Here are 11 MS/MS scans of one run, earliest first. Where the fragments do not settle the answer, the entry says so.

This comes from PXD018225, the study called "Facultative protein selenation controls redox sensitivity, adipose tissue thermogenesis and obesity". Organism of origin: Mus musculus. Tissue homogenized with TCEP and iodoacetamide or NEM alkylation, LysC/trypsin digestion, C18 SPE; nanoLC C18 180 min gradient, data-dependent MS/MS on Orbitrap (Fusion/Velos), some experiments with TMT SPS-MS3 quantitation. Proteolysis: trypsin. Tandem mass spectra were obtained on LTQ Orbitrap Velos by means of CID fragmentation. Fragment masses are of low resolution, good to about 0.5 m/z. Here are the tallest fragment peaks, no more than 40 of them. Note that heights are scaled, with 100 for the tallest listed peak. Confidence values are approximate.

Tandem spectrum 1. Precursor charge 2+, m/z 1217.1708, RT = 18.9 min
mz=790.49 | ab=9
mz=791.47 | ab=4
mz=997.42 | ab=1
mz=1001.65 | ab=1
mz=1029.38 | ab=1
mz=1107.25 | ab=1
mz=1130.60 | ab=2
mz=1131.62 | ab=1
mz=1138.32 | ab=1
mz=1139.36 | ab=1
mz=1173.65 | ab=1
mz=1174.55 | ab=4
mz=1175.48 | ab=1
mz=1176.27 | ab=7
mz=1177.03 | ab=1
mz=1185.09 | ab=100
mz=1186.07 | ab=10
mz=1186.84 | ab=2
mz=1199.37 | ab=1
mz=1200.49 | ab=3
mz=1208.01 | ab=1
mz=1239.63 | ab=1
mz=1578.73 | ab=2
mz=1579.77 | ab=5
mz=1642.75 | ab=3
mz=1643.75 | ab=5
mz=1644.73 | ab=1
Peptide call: (+229.16)-RK(+229.16)EEEHM(+15.99)IDWVEK(+229.16) as its M+1 isotope
Reliability: leaning
Other contenders: n/a
Annotation:
y(4)	790.49
y(4)+i	791.47
b(5)	1130.60
b(5)+i	1131.62
b(9)	1642.75

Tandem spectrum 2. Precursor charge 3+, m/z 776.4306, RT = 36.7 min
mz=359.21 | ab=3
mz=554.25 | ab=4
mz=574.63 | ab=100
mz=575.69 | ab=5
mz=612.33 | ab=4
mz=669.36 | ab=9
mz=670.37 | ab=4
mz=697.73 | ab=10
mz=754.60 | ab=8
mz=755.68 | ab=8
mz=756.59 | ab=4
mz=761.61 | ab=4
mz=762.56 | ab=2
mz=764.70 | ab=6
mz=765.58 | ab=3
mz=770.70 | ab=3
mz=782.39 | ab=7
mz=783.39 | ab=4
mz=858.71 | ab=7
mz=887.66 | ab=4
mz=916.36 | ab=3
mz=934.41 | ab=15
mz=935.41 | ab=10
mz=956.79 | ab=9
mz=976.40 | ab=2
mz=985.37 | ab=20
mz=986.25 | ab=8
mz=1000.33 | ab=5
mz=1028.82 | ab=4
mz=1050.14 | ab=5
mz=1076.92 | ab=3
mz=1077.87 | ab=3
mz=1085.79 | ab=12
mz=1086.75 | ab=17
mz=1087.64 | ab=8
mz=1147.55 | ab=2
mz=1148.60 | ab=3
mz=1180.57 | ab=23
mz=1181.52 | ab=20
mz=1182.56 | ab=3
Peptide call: (+229.16)-EGPVGLP(+15.99)GIDGRP(+15.99)GPIGPAGPR
Reliability: leaning
Other contenders: n/a
Annotation:
b(1)	359.21
y(6)	554.25
y(12)^2	574.63
b(4)	612.33
b(5)	669.36
b(5)+i	670.37
b(12)^2	697.73
y(18)^2	858.71
b(16)^2	887.66
y(10)	934.41
y(10)+i	935.41
y(20)^2	956.79
y(21)^2	985.37
y(12)	1147.55
b(10)	1180.57
b(10)+i	1181.52

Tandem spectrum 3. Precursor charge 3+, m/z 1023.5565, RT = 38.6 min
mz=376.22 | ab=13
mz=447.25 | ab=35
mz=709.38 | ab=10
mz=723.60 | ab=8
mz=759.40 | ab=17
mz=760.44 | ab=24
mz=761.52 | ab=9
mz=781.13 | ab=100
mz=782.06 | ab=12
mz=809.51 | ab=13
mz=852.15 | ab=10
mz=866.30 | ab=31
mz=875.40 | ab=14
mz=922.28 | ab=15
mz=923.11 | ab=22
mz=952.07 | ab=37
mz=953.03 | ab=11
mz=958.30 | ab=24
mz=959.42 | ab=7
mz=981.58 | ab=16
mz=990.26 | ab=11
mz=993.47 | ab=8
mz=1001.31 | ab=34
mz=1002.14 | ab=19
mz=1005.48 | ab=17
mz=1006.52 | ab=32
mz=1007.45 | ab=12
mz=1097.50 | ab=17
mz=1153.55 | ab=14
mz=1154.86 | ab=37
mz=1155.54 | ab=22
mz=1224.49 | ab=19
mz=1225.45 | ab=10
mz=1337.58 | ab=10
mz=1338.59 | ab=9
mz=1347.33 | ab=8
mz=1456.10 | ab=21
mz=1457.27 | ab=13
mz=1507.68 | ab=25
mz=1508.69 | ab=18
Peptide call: (+229.16)-GK(+229.16)DK(+229.16)EAEDGIIAYDDC(+125.05)GVK(+229.16) as its M+1 isotope
Reliability: confident
Other contenders: n/a
Monoisotopic mass: 3066.6355 Da
Intensity explained: 51%
Taxon: Mus musculus
Annotation:
y(1)	376.22
b(7)^2	723.60
b(3)	759.40
y(4)	760.44
y(4)+i	761.52
b(8)^2	781.13
b(9)^2	809.51
b(10)^2	866.30
y(5)	875.40
b(12)^2	958.30
b(14)^2	1097.50
y(7)	1153.55
y(16)^2	1155.54
y(8)	1224.49
y(8)+i	1225.45
y(9)	1337.58
y(9)+i	1338.59
y(11)	1507.68
y(11)+i	1508.69

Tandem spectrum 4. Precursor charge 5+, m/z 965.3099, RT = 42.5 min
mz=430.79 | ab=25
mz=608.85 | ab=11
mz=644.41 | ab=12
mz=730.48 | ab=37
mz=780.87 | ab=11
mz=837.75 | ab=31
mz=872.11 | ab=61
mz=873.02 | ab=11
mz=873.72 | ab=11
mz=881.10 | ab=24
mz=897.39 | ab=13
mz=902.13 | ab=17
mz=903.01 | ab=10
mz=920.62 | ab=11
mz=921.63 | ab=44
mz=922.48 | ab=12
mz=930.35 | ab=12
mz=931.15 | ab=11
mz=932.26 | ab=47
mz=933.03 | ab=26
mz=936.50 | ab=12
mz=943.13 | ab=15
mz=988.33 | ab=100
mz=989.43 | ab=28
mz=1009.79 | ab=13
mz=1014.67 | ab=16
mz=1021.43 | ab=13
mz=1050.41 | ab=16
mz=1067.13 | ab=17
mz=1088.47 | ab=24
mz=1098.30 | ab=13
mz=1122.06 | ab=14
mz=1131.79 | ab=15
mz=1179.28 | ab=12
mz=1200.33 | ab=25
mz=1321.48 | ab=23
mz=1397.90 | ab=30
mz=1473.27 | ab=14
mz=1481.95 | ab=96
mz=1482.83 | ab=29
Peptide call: (+229.16)-TK(+229.16)GDTPASAGDTLSVPAPAVQHEDTIK(+229.16)TEC(+125.05)PNTNEGK(+229.16) as its M+1 isotope
Reliability: fairly confident
Other contenders: n/a
Monoisotopic mass: 4820.4950 Da
Intensity explained: 61%
Taxon: Mus musculus
Annotation:
b(4)^2	430.79
b(8)^2 or y(8)^2	608.85
b(9)^2	644.41
b(11)^2	730.48
b(12)^2	780.87
b(13)^2	837.75
b(14)^2	881.10
b(23)^3	897.39
y(20)^3	932.26
y(7) or y(22)^3	988.33
y(13)^2	1009.79
b(17)^2	1014.67
y(23)^3	1021.43
y(24)^3	1050.41
y(14)^2	1067.13
y(15)^2	1131.79
y(28)^3	1179.28
y(16)^2	1200.33
y(33)^3	1321.48
y(20)^2	1397.90
y(22)^2	1481.95

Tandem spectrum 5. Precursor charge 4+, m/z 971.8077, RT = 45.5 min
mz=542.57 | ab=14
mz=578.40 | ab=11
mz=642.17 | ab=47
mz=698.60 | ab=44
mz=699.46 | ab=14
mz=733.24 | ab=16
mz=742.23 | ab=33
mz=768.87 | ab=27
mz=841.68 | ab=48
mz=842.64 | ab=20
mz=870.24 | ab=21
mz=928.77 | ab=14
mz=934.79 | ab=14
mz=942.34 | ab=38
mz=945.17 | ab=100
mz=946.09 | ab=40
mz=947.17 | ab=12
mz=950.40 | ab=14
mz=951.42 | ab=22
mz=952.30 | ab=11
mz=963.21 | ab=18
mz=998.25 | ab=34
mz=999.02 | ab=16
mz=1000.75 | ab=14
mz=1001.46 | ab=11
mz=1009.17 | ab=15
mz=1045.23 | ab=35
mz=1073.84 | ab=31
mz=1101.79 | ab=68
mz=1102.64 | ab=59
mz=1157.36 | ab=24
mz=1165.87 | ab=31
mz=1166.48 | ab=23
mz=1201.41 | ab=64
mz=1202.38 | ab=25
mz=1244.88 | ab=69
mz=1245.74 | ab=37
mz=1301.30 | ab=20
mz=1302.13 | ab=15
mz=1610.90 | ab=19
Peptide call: (+229.16)-K(+229.16)ILAAQAQLSAQGGAQPSVEAPAPPRPTATQLTR as its M+1 isotope
Reliability: fairly confident
Other contenders: n/a
Monoisotopic mass: 3882.1845 Da
Intensity explained: 52%
Taxon: Mus musculus
Annotation:
b(6)^2	542.57
b(8)^2	642.17
b(9)^2	698.60
b(10)^2	742.23
b(12)^2	841.68
b(13)^2	870.24
y(18)^2	945.17
b(16)^2	998.25
y(30)^3 or y(19)-NH3^2	1000.75
y(19)^2	1009.17
y(22)^2	1101.79
y(23)^2 or b(31)^3	1165.87
y(24)^2	1201.41
y(25)^2	1244.88
y(26)^2	1301.30

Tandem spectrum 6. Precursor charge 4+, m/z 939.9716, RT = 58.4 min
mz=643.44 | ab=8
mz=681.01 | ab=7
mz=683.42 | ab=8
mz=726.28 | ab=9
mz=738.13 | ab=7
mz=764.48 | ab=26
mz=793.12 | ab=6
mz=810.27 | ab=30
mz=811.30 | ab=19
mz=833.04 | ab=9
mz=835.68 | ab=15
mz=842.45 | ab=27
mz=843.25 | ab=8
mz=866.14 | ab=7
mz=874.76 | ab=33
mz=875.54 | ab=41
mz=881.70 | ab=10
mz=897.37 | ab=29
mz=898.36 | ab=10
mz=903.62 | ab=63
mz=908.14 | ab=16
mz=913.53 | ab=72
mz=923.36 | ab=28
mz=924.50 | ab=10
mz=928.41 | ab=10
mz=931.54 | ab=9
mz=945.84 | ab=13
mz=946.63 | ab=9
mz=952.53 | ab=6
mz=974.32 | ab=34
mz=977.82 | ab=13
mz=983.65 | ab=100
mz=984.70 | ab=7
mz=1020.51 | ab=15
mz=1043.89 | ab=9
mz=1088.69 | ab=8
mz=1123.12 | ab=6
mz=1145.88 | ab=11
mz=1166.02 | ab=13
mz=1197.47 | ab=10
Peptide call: (+229.16)-TK(+229.16)PFPWGD(-18.01)GNHTLFHNPHVNPLPTGYEDE
Reliability: doubtful
Other contenders: (+229.16)-T(-18.01)K(+229.16)PFPWGDGNHTLFHNPHVNPLPTGYEDE [doubtful]; (+229.16)-TK(+229.16)PFPWGDGNHT(-18.01)LFHNPHVNPLPTGYEDE [doubtful]
Localization is not certain.
Annotation, assuming the first:
b(15)^3	726.28
y(7)	810.27
y(7)+i	811.30
b(19)^3	875.54
b(20)^3	913.53
y(8)	923.36
y(8)+i	924.50
b(22)^3	983.65
y(9)	1020.51
b(15)^2	1088.69
b(16)^2	1145.88
y(20)^2	1166.02

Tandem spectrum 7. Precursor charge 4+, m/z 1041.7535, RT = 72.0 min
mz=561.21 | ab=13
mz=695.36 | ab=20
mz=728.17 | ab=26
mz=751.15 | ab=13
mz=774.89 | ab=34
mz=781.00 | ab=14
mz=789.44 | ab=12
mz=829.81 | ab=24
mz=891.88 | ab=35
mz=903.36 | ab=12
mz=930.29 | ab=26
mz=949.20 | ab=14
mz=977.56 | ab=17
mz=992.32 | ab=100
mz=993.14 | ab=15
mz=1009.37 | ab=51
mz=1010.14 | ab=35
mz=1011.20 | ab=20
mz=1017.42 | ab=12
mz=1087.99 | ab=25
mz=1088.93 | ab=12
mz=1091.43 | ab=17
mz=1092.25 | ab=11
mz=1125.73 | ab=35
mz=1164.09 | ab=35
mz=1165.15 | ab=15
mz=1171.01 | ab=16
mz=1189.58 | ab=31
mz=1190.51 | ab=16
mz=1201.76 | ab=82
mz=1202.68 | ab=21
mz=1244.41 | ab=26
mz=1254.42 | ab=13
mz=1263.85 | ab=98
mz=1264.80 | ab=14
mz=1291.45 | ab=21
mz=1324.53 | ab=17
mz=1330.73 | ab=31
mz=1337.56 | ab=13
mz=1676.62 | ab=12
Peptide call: (+229.16)-NLHTHHFPSPLSNNQEVSAFGEDGEGDDLDLWTVR as its M+1 isotope
Reliability: leaning
Other contenders: n/a
Annotation:
y(4)	561.21
b(4)	695.36
b(17)^3	728.17
b(19)^3	781.00
y(6)	789.44
b(22)^3	891.88
b(23)^3	930.29
b(24)^3	949.20
b(15)^2	977.56
b(25)^3	992.32
y(8)	1017.42
b(28)^3	1087.99
b(17)^2	1091.43
b(29)^3	1125.73
b(30)^3	1164.09
b(19)^2	1171.01
y(10)	1189.58
y(10)+i	1190.51
b(31)^3	1201.76
b(20)^2	1244.41
b(32)^3 or b(21)-H2O^2	1263.85
b(34)^3	1330.73
b(22)^2	1337.56
y(15)	1676.62

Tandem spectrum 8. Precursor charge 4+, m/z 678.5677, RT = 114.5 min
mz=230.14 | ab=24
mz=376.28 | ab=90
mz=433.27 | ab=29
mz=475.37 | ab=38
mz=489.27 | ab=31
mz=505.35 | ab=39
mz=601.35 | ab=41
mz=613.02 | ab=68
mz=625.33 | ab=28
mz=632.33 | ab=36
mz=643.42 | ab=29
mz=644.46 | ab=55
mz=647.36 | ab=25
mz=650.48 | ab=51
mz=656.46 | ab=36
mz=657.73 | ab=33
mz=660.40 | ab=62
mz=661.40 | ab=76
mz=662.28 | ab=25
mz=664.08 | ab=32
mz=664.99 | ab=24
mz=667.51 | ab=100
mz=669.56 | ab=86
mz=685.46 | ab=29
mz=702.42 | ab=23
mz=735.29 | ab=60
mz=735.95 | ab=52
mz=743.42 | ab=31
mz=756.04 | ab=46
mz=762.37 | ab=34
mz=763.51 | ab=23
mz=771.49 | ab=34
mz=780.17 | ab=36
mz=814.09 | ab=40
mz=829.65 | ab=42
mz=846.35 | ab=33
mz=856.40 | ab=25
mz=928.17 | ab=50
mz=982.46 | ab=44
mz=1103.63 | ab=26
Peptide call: (+229.16)-DAEVVLC(+125.05)GGTESMSQSPYC(+125.05)VR as its M+1 isotope
Reliability: fairly confident
Other contenders: n/a
Monoisotopic mass: 2709.2287 Da
Intensity explained: 20%
Taxon: Mus musculus
Annotation:
y(7)^2	489.27
b(4)	644.46
y(4)-H2O	647.36
b(10)^2	650.48
b(5)	743.42
y(5)	762.37
y(14)^2	814.09
b(6)	856.40
y(15)^2	928.17

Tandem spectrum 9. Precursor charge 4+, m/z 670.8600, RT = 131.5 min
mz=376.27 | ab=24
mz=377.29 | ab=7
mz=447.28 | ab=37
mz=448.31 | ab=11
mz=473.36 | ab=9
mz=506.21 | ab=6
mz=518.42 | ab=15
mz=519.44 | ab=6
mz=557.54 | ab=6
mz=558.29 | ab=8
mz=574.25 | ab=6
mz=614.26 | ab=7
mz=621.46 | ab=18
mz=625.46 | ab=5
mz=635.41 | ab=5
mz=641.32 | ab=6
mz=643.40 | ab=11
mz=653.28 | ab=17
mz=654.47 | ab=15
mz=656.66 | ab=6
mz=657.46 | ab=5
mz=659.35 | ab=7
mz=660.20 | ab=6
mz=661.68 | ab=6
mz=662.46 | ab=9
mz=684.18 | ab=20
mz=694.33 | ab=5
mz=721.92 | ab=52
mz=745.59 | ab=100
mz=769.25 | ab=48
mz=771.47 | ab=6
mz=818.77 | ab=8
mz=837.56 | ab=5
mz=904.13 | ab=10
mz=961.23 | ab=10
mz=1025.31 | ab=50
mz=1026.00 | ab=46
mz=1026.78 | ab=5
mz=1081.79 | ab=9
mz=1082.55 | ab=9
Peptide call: (+229.16)-LLSYASYC(+125.05)IEHGDLELAAK(+229.16) as its M+1 isotope
Reliability: tentative
Other contenders: n/a
Annotation:
y(1)	376.27
y(1)+i	377.29
y(2)	447.28
y(2)+i	448.31
y(3)	518.42
y(3)+i	519.44
y(10)^2	656.66
b(12)-H2O^2	837.56
b(13)^2	904.13
b(15)^2	1025.31
b(16)^2	1081.79

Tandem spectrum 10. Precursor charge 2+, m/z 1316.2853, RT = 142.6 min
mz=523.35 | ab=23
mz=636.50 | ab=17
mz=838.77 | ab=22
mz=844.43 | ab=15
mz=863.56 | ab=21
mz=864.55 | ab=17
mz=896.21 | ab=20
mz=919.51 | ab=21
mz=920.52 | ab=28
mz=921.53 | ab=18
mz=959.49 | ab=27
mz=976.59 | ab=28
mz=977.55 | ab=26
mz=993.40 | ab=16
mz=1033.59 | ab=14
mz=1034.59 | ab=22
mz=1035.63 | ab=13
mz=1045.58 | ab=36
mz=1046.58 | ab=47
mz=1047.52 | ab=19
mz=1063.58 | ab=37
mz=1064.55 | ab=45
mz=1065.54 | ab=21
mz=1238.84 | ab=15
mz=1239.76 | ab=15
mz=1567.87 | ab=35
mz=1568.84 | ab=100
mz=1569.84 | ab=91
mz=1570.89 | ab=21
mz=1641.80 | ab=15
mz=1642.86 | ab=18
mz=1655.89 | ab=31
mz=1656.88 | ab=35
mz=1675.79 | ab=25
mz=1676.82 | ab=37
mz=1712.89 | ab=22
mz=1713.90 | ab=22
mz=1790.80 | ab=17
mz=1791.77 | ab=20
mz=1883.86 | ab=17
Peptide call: (+229.16)-VGHILNLSPPLNLN(+0.98)PLWFK(+229.16)
Reliability: tentative
Other contenders: (+229.16)-VGHILNLSPPLN(+0.98)LNPLWFK(+229.16) [doubtful]; (+229.16)-VGHILN(+0.98)LSPPLNLNPLWFK(+229.16) [doubtful]
Localization is not certain.
Annotation, assuming the first:
y(2) or b(3)	523.35
b(4)	636.50
b(6)	863.56
y(5)	919.51
b(7)-NH3	959.49
b(7)	976.59
y(6)	1034.59
b(8)-H2O	1045.58
b(8)-NH3	1046.58
b(8)-NH3+i	1047.52
b(8)	1063.58
b(10)-H2O	1239.76
y(11)	1568.84
y(11)+i	1569.84
y(12)	1655.89
y(12)+i	1656.88
b(14)	1712.89
b(14)+i	1713.90

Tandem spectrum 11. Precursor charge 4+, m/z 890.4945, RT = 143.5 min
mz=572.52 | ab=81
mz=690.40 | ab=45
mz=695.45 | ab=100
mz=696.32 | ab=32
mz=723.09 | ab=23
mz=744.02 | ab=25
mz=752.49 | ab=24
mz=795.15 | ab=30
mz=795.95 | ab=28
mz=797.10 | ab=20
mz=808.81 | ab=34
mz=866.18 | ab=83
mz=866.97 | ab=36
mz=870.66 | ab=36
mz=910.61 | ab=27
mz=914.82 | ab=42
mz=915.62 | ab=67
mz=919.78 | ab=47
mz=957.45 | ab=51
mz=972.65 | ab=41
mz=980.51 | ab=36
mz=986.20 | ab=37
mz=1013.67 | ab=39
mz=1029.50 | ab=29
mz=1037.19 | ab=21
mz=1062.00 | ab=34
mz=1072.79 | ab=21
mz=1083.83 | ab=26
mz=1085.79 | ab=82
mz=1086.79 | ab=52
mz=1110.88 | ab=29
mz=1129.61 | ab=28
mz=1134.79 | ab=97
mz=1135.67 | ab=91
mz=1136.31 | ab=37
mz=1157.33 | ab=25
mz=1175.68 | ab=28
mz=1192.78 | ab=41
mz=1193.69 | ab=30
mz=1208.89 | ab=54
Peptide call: unassigned